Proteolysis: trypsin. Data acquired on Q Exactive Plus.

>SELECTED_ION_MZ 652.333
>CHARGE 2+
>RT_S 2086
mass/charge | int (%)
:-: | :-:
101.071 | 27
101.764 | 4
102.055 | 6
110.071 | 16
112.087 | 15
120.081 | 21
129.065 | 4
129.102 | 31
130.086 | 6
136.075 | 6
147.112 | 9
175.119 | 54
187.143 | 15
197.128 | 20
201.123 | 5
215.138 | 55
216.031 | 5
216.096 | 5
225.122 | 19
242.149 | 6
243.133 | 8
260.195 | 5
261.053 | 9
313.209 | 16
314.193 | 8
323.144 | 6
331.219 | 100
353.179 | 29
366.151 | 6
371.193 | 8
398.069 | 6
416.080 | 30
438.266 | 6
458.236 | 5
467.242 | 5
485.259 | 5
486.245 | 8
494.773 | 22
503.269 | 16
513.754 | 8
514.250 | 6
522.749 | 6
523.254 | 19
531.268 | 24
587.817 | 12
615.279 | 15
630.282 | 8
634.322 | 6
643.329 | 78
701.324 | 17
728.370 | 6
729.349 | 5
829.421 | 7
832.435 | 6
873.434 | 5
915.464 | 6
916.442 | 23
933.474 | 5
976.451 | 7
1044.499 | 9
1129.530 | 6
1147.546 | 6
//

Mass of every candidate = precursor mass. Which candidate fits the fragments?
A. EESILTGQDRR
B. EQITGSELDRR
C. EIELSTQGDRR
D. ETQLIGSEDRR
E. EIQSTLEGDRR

Option E, EIQSTLEGDRR. Matched b and y ion counts: 4 for A, 8 for B, 8 for C, 5 for D and 10 for E.

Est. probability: 99%
Annotation:
| m/z | ion |
|---|---|
| 101.071 | immonium Q |
| 102.055 | a1+ |
| 112.087 | immonium R-NH3 |
| 175.119 | y1+ |
| 215.138 | a2+ |
| 216.096 | internal QS |
| 225.122 | b2-H2O+ |
| 242.149 | internal IQ |
| 243.133 | b2+ |
| 313.209 | y2-H2O+ |
| 314.193 | y2-NH3+ |
| 331.219 | y2+ |
| 353.179 | b3-H2O+ |
| 371.193 | b3+ |
| 458.236 | y8-H2O++ |
| 467.242 | y8++ |
| 485.259 | y4-H2O+ |
| 486.245 | y4-NH3+ |
| 503.269 | y4+ |
| 522.749 | y9-NH3++ |
| 531.268 | y9++ |
| 587.817 | y10++ |
| 615.279 | y5-NH3+ |
| 643.329 | prec-H2O++ |
| 728.370 | y6-NH3+ |
| 829.421 | y7-NH3+ |
| 915.464 | y8-H2O+ |
| 916.442 | y8-NH3+ |
| 933.474 | y8+ |
| 1044.499 | y9-NH3+ |
| 1129.530 | b10+ |